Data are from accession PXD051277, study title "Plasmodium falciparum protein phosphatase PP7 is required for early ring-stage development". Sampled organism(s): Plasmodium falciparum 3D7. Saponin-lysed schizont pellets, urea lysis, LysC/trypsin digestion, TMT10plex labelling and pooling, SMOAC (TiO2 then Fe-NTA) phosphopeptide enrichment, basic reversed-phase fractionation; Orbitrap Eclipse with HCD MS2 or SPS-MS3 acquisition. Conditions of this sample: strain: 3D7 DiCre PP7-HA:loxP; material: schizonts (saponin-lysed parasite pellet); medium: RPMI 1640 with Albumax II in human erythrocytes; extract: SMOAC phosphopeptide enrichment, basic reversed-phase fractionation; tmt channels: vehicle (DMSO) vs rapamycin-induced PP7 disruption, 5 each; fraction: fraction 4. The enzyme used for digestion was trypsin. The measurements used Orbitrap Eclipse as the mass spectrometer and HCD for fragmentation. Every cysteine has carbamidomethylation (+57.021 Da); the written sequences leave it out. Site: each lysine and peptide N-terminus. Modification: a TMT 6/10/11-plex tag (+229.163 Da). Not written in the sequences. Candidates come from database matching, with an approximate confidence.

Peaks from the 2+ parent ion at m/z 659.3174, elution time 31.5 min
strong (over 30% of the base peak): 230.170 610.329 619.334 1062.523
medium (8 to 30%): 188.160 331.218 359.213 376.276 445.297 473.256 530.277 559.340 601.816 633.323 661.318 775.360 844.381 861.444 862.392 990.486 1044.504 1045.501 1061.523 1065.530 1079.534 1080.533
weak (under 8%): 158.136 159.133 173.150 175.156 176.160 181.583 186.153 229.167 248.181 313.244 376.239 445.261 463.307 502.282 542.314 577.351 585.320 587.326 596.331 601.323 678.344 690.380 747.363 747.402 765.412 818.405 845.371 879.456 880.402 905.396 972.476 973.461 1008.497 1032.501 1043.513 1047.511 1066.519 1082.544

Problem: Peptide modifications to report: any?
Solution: Yes, report phosphorylation on S6.

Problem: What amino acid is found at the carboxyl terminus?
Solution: Lysine, written K.

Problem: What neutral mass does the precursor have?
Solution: In daltons, 1316.620, from (m/z − 1.00728) × 2.

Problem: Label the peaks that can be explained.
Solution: y1 +K (376.28); y5 (845.37); b1 +E (359.21); b2 +N (473.26); b3 +G (530.28); b4 +M (661.32); b5 +N (775.36); y2-H3PO4 (445.30); y3-H3PO4 (559.34); y4-H3PO4 (690.38); y5-H3PO4 (747.40); y6-H3PO4 (861.44); b6-H3PO4 (844.38); a1 (331.22); a2 (445.26); a3 (502.28); a4 (633.32); a5 (747.36); parent-H3PO4^2 (610.33); intact tag (230.17)

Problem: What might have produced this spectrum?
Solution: ENGMNS[Phospho]K, 0.99